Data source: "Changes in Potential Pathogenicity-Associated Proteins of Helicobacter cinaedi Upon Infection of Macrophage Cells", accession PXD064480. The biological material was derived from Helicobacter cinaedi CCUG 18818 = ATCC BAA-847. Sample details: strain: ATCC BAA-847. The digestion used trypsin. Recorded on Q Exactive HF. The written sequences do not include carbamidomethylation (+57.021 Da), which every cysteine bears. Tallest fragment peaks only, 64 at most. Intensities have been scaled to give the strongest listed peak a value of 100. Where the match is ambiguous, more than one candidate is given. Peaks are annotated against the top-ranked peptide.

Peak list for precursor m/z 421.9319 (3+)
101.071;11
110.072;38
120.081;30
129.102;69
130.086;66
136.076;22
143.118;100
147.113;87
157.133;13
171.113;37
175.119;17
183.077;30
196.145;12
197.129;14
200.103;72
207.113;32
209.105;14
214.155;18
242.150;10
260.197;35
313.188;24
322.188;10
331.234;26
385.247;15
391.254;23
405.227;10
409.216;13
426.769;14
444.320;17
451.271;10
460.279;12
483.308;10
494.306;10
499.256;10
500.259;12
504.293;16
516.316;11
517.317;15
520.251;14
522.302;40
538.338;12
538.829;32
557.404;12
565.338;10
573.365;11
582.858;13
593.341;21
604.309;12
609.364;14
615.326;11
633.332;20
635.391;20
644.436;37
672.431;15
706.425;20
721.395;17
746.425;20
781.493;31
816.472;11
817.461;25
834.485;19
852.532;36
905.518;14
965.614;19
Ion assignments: 147.113 y1, 260.197 y2, 331.234 y3, 444.320 y4, 557.404 y5, 644.436 y6, 781.493 y7, 391.254 y7(2+), 852.532 y8, 426.769 y8(2+), 965.614 y9, 483.308 y9(2+), 582.858 y11(2+), 171.113 b2, 129.102 y1-H2O, 130.086 y1-NH3, 538.338 y10-H2O(2+), 538.829 y10-NH3(2+), 143.118 a2, 200.103 AQ internal, 209.105 AH internal, 214.155 QL-CO internal, 242.150 QL internal, 313.188 AQL internal, 322.188 LAH internal, 385.247 SLIA internal, 101.071 immonium Q, 110.072 immonium H
Assignment: VAQLAHSLIALK
Estimated probability: 99%
Modifications: none; Mass error: +2.2 ppm; Matched intensity: 60%; Backbone bonds with an ion: 11 of 11; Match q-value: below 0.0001; Protein: Diaminopimelate decarboxylase (lysA, A0AAI8MMP0); Position in protein: 205-216; Order taken from the database: none